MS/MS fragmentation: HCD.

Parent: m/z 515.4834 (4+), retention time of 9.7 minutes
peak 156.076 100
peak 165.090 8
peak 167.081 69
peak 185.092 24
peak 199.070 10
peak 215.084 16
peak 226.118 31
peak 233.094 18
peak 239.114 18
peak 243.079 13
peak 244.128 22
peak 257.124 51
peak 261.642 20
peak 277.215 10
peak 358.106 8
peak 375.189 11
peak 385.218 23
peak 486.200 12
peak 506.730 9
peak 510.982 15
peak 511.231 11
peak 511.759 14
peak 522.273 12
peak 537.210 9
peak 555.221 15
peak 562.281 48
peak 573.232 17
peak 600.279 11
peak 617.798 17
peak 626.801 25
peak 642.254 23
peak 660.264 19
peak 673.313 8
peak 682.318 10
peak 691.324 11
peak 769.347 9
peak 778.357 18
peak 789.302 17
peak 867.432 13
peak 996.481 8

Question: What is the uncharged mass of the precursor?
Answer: By the relation M = (m/z − 1.00728) × 4, M is 2057.904 Da.

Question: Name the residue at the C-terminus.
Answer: Residue: histidine (H).

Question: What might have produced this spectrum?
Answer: EMDKSSQ(+0.98)ETQRSEHKTH (almost certain)

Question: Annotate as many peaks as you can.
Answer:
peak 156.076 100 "y1"
peak 165.090 8 "n/a"
peak 167.081 69 "n/a"
peak 185.092 24 "n/a"
peak 199.070 10 "n/a"
peak 215.084 16 "n/a"
peak 226.118 31 "n/a"
peak 233.094 18 "a2"
peak 239.114 18 "y2-H2O"
peak 243.079 13 "b2-H2O"
peak 244.128 22 "int DK"
peak 257.124 51 "y2"
peak 261.642 20 "y4^2+"
peak 277.215 10 "n/a"
peak 358.106 8 "b3-H2O"
peak 375.189 11 "y9^3+"
peak 385.218 23 "y3"
peak 486.200 12 "b4-H2O"
peak 506.730 9 "n/a"
peak 510.982 15 "precursor-H2O^4+"
peak 511.231 11 "precursor-NH3^4+"
peak 511.759 14 "y8^2+"
peak 522.273 12 "y4"
peak 537.210 9 "n/a"
peak 555.221 15 "n/a"
peak 562.281 48 "y9^2+"
peak 573.232 17 "b5-H2O"
peak 600.279 11 "y15^3+"
peak 617.798 17 "y10-H2O^2+"
peak 626.801 25 "y10^2+"
peak 642.254 23 "n/a"
peak 660.264 19 "b6-H2O"
peak 673.313 8 "n/a"
peak 682.318 10 "y11-H2O^2+"
peak 691.324 11 "y11^2+"
peak 769.347 9 "y13-H2O^2+"
peak 778.357 18 "y13^2+"
peak 789.302 17 "b7-H2O"
peak 867.432 13 "n/a"
peak 996.481 8 "n/a"

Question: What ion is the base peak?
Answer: At m/z 156.076: y1, corresponding to the last residue (H), charge 1+.

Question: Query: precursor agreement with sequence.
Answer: Compared with the calculated m/z (515.4841), the error amounts to -1.3 ppm.

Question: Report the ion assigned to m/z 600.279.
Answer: m/z 600.279 represents y15^3+, namely the last 15 residues (DKSSQETQRSEHKTH), charge 3+.